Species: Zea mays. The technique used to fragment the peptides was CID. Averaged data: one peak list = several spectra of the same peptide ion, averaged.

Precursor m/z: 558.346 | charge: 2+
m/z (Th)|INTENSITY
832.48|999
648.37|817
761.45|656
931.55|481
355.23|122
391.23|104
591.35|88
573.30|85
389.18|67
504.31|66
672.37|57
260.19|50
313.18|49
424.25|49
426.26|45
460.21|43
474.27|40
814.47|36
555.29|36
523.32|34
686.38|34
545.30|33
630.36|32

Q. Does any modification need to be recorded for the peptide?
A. No.

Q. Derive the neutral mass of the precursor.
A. The calculation (m/z − 1.00728) × 2 returns 1114.677 Da.

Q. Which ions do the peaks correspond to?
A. 260.19 -> y2 +LK, 391.23 -> y3 +M, 504.31 -> y4 +L, 591.35 -> y5 +S, 648.37 -> y6 +G, 761.45 -> y7 +I, 832.48 -> y8 +A, 931.55 -> y9 +V, 355.23 -> b4, 630.36 -> y6-H2O, 814.47 -> y8-H2O, 389.18 -> GSLM internal

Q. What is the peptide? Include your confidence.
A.
  ALVAIGSLMLK [99%]

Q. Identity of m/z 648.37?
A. The ion observed at m/z 648.37 is y6. It represents the last 6 residues (GSLMLK), charge 1+.

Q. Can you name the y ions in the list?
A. y2, y3, y4, y5, y6, y7, y8 and y9.

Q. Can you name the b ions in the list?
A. b4.